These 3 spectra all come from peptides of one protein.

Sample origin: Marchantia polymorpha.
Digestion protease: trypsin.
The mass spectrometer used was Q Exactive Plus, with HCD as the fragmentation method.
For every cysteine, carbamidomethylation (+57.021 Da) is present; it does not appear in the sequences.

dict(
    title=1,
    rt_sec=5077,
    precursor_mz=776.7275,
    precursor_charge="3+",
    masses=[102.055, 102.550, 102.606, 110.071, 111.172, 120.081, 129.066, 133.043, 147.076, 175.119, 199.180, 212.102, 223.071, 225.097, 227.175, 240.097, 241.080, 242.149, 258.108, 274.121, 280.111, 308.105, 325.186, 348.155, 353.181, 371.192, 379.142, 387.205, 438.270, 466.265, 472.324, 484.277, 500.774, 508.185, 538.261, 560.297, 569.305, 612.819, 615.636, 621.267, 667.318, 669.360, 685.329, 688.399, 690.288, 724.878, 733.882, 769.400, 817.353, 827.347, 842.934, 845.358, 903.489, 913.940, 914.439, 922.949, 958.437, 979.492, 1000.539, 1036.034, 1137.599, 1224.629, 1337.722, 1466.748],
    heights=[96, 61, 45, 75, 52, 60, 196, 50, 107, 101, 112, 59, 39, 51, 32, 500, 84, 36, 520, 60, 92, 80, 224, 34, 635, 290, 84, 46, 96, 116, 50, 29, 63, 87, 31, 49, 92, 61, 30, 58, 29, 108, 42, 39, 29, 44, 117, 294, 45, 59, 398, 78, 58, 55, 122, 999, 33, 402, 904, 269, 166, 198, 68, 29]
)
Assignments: 175.119 -> y1 +R; 472.324 -> y4 +LAL; 688.399 -> y6 +SE; 903.489 -> y8 +SQ; 1000.539 -> y9 +P; 500.774 -> y9²⁺; 1137.599 -> y10 +H; 569.305 -> y10²⁺; 1224.629 -> y11 +S; 612.819 -> y11²⁺; 1337.722 -> y12 +L; 669.360 -> y12²⁺; 1466.748 -> y13 +E; 733.882 -> y13²⁺; 769.400 -> y14²⁺ +A; 842.934 -> y15²⁺ +F; 922.949 -> y16²⁺ +C; 979.492 -> y17²⁺ +I; 1036.034 -> y18²⁺ +L; 258.108 -> b2 +EQ; 371.192 -> b3 +L; 484.277 -> b4 +I; 560.297 -> y10-H2O²⁺; 724.878 -> y13-H2O²⁺; 913.940 -> y16-H2O²⁺; 914.439 -> y16-NH3²⁺; 240.097 -> b2-H2O; 241.080 -> b2-NH3; 353.181 -> b3-H2O; 466.265 -> b4-H2O; 102.055 -> a1; 199.180 -> internal-LI-CO; 225.097 -> internal-SH; 227.175 -> internal-LI; 242.149 -> internal-QL; 274.121 -> internal-IC; 280.111 -> internal-CF-CO; 308.105 -> internal-CF; 348.155 -> internal-FAE; 379.142 -> internal-CFA; 387.205 -> internal-LIC; 508.185 -> internal-CFAE; 110.071 -> immonium H; 120.081 -> immonium F; 133.043 -> immonium C(cam)
Match: EQLICFAELSHPSQSELALR
Estimated probability: 99%

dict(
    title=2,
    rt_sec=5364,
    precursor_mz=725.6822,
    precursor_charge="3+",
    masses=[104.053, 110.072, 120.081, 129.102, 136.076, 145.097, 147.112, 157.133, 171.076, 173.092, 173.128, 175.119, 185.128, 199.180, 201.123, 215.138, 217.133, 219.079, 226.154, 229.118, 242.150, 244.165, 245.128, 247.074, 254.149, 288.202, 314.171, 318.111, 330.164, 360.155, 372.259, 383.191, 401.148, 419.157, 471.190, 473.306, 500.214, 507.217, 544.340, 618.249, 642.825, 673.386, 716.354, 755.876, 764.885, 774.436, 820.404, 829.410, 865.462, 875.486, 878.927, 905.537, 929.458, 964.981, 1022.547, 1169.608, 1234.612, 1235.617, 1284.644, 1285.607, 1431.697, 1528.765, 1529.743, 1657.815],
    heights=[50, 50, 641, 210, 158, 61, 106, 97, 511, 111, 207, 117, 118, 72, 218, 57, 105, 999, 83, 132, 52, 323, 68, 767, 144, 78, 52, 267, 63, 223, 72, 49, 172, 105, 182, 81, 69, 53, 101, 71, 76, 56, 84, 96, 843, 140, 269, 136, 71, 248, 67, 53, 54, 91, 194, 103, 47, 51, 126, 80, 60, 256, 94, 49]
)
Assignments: 147.112 -> y1 +K; 244.165 -> y2 +P; 372.259 -> y3 +K; 473.306 -> y4 +T; 544.340 -> y5 +A; 673.386 -> y6 +E; 774.436 -> y7 +T; 875.486 -> y8 +T; 1022.547 -> y9 +F; 1169.608 -> y10 +F; 1284.644 -> y11 +D; 642.825 -> y11²⁺; 1431.697 -> y12 +F; 716.354 -> y12²⁺; 1528.765 -> y13 +P; 764.885 -> y13²⁺; 1657.815 -> y14 +E; 829.410 -> y14²⁺; 929.458 -> y16²⁺ +TV; 964.981 -> y17²⁺ +A; 247.074 -> b2 +DM; 318.111 -> b3 +A; 419.157 -> b4 +T; 129.102 -> y1-H2O; 226.154 -> y2-H2O; 755.876 -> y13-H2O²⁺; 820.404 -> y14-H2O²⁺; 401.148 -> b4-H2O; 500.214 -> b5-H2O; 219.079 -> a2; 145.097 -> internal-AT-CO; 173.092 -> internal-AT; 173.128 -> internal-TV-CO; 201.123 -> internal-TV; 217.133 -> internal-PF-CO; 229.118 -> internal-VE; 245.128 -> internal-PF; 330.164 -> internal-TVE; 360.155 -> internal-PFD; 104.053 -> immonium M; 120.081 -> immonium F
Match: DMATVEPFDFFTTEATKPK
Estimated probability: 99%

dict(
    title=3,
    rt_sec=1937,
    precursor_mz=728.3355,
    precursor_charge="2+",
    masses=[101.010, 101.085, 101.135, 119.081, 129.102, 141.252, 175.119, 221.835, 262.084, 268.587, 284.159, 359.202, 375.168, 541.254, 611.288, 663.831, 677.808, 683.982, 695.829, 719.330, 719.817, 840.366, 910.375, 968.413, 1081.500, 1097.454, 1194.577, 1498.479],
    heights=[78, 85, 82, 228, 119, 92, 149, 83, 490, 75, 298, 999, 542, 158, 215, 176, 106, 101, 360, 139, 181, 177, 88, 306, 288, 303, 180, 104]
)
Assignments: 175.119 -> y1 +R; 359.202 -> y3 +PS; 611.288 -> y5 +HD; 840.366 -> y7 +ND; 968.413 -> y8 +Q; 1081.500 -> y9 +L; 541.254 -> y9²⁺; 1194.577 -> y10 +L; 677.808 -> y11²⁺ +C; 262.084 -> b2 +TC; 375.168 -> b3 +L; 1097.454 -> b9; 719.330 -> prec-H2O²⁺; 719.817 -> prec-NH3²⁺
Match: TCLLQNDHDPSR
Estimated probability: 99%

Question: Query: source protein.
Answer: Uncharacterized protein (AXG93_399s1250, A0A176WL04).